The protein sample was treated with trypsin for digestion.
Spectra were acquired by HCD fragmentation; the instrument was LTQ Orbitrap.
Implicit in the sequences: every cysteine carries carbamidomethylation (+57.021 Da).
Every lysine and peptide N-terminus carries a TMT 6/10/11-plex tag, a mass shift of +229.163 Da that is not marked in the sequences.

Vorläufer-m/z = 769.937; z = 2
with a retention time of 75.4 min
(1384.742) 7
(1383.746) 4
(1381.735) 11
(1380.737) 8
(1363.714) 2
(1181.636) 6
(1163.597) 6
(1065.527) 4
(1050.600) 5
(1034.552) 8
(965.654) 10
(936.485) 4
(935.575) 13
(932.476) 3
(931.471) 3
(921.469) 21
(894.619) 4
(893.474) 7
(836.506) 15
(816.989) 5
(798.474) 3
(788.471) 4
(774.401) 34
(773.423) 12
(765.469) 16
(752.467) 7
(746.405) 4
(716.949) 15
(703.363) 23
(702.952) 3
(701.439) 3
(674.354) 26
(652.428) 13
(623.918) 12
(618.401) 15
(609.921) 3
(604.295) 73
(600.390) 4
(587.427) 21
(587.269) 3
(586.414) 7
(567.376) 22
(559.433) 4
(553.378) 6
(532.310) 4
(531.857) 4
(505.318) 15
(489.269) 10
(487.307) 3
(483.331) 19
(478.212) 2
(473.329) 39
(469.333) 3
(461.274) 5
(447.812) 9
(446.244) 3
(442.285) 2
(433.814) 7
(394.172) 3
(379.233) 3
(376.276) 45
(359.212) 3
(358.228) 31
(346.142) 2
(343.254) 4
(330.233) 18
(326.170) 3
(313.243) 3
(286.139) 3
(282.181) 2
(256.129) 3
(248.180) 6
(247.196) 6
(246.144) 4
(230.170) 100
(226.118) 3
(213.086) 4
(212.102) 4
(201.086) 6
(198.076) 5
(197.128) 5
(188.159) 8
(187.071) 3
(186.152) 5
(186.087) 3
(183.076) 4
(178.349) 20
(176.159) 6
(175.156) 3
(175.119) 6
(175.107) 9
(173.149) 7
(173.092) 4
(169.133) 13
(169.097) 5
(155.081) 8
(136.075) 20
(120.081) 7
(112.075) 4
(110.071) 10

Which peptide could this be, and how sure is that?
* QMDVAFLEK - confident

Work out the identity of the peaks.
376.276 -> y1; 505.318 -> y2; 618.401 -> y3; 765.469 -> y4; 836.506 -> y5; 935.575 -> y6; 1050.600 -> y7; 1181.636 -> y8; 358.228 -> b1; 489.269 -> b2; 604.295 -> b3; 703.363 -> b4; 774.401 -> b5; 921.469 -> b6; 1034.552 -> b7; 1163.597 -> b8; 487.307 -> y2-H2O; 600.390 -> y3-H2O; 587.269 -> b3-NH3; 330.233 -> a1; 461.274 -> a2; 746.405 -> a5; 893.474 -> a6; 286.139 -> int DVA; 346.142 -> int MDV; 120.081 -> imm F; 230.170 -> tag ion

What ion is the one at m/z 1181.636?
The ion y8 accounts for m/z 1181.636: the last 8 residues (MDVAFLEK), charge 1+.

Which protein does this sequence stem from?
Pyridoxal-dependent decarboxylase domain-containing protein 1 (PDXDC1, Q6P996, Homo sapiens), residues 215 to 223; the same sequence is also encoded elsewhere (other genes: 2).

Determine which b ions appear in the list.
b1, b2, b3, b4, b5, b6, b7 and b8.